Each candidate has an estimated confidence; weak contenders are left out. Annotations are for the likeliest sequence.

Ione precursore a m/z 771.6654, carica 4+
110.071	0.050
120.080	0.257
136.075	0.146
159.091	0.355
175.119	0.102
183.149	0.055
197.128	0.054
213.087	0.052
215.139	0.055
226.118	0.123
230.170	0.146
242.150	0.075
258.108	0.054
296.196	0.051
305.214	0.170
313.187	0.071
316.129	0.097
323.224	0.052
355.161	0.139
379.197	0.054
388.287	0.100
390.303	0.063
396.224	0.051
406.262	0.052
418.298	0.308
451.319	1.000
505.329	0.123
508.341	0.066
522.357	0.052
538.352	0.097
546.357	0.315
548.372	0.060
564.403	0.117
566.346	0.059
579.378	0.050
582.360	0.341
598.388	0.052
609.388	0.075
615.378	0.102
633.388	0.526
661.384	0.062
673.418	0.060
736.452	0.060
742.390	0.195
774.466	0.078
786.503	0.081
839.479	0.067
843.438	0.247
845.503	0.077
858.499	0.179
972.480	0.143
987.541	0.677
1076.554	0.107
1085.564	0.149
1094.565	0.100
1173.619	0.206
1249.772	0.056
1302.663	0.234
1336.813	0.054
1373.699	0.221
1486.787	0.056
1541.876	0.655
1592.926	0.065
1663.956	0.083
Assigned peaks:
mz,ion
451.319,y_1
582.360,y_2
742.390,y_3
843.438,y_4
972.480,y_5
1085.564,y_6
418.298,b_1
546.357,b_2
633.388,b_3
858.499,b_5
987.541,b_6
1173.619,b_7
1302.663,b_8
1373.699,b_9
1486.787,b_10
615.378,b_3-H2O
390.303,a_1
197.128,int(LT-H2O)
215.139,int(LT)
226.118,int(PQ)
242.150,int(IQ)
258.108,int(QE)
313.187,int(AIQ)
316.129,int(EW)
355.161,int(PQE)
159.091,imm(W)
305.214,intact tag
Putative peptide: (+304.21)-IQSPQEWEAIQALTVLETC(+57.02)MK(+304.21)
How sure: near certain
Modified residues: a TMTpro tag on the N-terminus, carbamidomethylation on C19 and a TMTpro tag on K21; Calculated monoisotopic mass: 3082.6328 Da; Mass error: -0.1 ppm; Share of listed intensity explained: 64%; Bonds covered: 15 of 20; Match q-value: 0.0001; Protein match: ADP-ribosylation factor-binding protein GGA1 (Gga1, Q8R0H9); Protein positions: 55-75; Taxon: Mus musculus; Order not fixed by the main ion series: P4-Q5, Q11-V15

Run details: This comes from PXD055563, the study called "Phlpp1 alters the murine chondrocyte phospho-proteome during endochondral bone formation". Taxonomy: Mus musculus. Cleaved with trypsin. Source instrument: Orbitrap Fusion Lumos.